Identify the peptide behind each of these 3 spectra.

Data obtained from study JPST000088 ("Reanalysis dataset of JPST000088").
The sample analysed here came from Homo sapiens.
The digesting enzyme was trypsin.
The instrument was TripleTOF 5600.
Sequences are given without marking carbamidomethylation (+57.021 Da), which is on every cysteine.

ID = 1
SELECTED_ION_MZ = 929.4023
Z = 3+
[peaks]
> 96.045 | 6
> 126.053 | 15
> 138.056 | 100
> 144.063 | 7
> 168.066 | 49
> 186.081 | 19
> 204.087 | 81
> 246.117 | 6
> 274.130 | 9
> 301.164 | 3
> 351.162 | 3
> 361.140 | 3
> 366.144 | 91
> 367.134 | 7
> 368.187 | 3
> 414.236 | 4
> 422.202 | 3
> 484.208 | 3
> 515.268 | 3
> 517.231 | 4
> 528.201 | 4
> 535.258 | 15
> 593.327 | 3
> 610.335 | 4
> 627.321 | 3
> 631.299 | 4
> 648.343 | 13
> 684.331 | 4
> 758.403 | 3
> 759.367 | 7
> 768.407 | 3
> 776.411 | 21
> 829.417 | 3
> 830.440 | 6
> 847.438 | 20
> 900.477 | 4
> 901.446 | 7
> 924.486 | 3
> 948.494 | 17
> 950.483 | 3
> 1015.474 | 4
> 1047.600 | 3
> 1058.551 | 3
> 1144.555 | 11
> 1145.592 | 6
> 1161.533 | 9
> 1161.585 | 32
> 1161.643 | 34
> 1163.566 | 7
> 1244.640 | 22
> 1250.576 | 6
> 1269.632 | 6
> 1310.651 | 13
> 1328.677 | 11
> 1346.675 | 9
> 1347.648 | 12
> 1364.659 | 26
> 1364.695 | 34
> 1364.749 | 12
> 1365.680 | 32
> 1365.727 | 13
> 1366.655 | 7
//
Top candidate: N[+1622.5816]VTAQICIDK selected as M+2 (prob. 90%)
Mods: an N-glycan of composition HexNAc4Hex5 on N1; Monoisotopic mass: 2783.1676 Da; Neutral mass: 2785.185 Da (M+2 peak)
Ion assignments: HexNAc fragment = 138.06 | HexNAc fragment = 144.06 | HexNAc-2H2O = 168.07 | HexNAc = 204.09 | HexHexNAc = 366.14 | b4-H2O = 368.19 | internal TAQI = 414.24 | y9-H2O 2+ = 515.27 | Hex2HexNAc = 528.20 | y4 = 535.26 | Y4 3+ = 631.30 | y5 = 648.34 | y6-NH3 = 759.37 | y6 = 776.41 | y7-H2O = 829.42 | y7 = 847.44 | b8 = 900.48 | y8 = 948.49 | b9 = 1015.47 | Y0 = 1161.59 | Y1 = 1364.66

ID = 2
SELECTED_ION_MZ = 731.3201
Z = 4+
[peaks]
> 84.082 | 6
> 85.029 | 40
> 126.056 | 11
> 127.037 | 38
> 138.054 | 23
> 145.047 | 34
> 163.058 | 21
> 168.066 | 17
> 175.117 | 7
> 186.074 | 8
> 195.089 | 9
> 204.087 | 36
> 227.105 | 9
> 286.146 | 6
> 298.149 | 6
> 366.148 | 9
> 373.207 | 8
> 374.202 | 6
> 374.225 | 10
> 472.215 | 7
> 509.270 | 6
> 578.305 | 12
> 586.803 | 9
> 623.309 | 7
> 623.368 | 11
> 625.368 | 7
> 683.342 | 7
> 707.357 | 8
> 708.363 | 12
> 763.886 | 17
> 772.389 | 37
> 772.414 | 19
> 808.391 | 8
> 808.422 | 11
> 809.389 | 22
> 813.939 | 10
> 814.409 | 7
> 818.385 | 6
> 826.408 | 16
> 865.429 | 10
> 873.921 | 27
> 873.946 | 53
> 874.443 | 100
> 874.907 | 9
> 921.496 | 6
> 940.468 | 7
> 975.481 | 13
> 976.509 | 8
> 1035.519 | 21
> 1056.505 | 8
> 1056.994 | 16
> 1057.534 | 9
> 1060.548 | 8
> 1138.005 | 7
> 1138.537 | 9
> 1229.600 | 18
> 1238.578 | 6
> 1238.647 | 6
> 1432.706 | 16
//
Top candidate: KWGHN[+1378.4757]ITEFQQR (prob. 90%)
Mods: an N-glycan of composition HexNAc2Hex6 on N5; Monoisotopic mass: 2921.2448 Da; Precursor mass error: +2.2 ppm; Neutral mass: 2921.251 Da
Ion assignments: imm K-NH3 = 84.08 | HexNAc fragment = 138.05 | HexNAc-2H2O = 168.07 | y1 = 175.12 | HexNAc-H2O = 186.07 | HexNAc = 204.09 | y2-NH3 = 286.15 | b2-NH3 = 298.15 | b4 = 509.27 | y4 = 578.31 | y9 2+ = 586.80 | b5 = 623.31 | y5 = 707.36 | Y0 2+ = 772.39 | y6 = 808.39 | Y1 2+ = 873.92 | y7 = 921.50 | Y2 2+ = 975.48 | y8 = 1035.52 | Y3 2+ = 1056.51 | y10 = 1229.60

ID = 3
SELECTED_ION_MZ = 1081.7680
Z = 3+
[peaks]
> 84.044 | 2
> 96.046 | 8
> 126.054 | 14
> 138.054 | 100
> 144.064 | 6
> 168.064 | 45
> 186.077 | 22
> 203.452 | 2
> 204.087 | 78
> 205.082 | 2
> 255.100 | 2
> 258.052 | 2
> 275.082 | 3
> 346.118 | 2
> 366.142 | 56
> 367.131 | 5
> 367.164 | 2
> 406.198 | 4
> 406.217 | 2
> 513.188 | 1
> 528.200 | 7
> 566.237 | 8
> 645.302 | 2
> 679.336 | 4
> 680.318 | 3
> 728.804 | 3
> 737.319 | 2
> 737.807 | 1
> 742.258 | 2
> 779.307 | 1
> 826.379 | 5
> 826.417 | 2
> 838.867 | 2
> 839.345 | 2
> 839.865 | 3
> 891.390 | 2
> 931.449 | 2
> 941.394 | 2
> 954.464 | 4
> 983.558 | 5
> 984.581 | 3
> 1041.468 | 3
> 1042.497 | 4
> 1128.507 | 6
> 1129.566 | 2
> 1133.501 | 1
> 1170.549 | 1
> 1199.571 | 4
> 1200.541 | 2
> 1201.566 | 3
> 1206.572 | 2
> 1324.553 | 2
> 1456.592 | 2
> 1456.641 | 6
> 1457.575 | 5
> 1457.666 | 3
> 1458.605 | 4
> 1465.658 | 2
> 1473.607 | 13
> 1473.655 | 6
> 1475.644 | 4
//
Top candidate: CNASSQFLCSSGR, glycosylated (about 1769 Da of glycan, composition uncertain), taking the precursor as the M+1 isotope peak (prob. 90%)
Neutral mass: 3242.282 Da
Ion assignments: imm Q-NH3 = 84.04 | HexNAc fragment = 138.05 | HexNAc fragment = 144.06 | HexNAc-2H2O = 168.06 | HexNAc-H2O = 186.08 | HexNAc = 204.09 | b2-NH3 = 258.05 | b2 = 275.08 | b3 = 346.12 | HexHexNAc = 366.14 | y4 = 406.20 | Hex2HexNAc = 528.20 | y5 = 566.24 | Y0 2+ = 737.32 | y7 = 826.38 | Y1 2+ = 838.87 | y8 = 954.46 | y9 = 1041.47 | y10 = 1128.51 | y11 = 1199.57 | Y0 = 1473.61